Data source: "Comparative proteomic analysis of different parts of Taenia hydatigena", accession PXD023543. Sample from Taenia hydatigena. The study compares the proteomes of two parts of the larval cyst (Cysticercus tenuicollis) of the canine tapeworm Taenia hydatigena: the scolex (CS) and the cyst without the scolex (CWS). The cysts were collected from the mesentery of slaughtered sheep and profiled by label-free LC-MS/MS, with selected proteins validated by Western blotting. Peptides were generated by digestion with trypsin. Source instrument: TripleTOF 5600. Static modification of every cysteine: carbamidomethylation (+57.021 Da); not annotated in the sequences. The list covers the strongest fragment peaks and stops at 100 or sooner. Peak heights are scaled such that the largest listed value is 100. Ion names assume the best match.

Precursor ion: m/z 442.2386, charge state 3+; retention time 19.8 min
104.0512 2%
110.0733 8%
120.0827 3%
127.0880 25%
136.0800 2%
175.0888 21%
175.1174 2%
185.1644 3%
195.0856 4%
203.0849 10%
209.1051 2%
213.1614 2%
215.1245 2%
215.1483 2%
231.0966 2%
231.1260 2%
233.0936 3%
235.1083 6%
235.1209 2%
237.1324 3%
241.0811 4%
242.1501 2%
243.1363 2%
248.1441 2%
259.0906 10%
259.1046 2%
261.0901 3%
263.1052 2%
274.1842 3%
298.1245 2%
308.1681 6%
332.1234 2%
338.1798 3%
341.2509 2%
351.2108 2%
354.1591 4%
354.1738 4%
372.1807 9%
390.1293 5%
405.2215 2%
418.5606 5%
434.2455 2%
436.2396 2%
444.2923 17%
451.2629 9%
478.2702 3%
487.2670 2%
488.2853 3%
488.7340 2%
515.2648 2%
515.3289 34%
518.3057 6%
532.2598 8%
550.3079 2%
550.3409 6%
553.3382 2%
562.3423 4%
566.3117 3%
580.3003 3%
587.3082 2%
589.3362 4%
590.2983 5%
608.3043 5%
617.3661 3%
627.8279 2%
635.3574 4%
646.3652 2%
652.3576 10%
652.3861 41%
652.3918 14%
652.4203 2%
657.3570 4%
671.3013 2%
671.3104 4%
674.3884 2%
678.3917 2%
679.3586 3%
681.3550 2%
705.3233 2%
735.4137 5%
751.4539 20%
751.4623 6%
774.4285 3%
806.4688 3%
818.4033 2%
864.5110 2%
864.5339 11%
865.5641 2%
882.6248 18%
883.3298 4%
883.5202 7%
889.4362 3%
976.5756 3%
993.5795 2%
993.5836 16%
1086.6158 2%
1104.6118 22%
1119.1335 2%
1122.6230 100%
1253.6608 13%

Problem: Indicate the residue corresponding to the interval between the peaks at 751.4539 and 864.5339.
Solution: With a residue mass of 113.0841, leucine or isoleucine (L/I) matches the gap of 113.0800.

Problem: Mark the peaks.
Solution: 175.1174 = y1 +R; 274.1842 = y2 +V; 444.2923 = y4 +GL; 515.3289 = y5 +A; 652.3861 = y6 +H; 751.4539 = y7 +V; 864.5339 = y8 +L; 993.5836 = y9 +E; 1122.6230 = y10 +E; 1253.6608 = y11 +M; 418.5606 = y11^3; 203.0849 = b2 +AM; 332.1234 = b3 +E; 635.3574 = y6-NH3; 488.2853 = y9-H2O^2; 1104.6118 = y10-H2O; 175.0888 = a2; 436.2396 = parent-H2O^3; 231.0966 = EE-CO internal; 233.0936 = ME-CO internal; 237.1324 = VH internal; 241.0811 = EE-H2O internal; 242.1501 = AGL internal; 259.0906 = EE internal; 261.0901 = ME internal; 308.1681 = VHA internal; 390.1293 = MEE internal; 104.0512 = Imm-M; 110.0733 = Imm-H

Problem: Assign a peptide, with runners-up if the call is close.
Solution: AMEELVHAGLVR 99%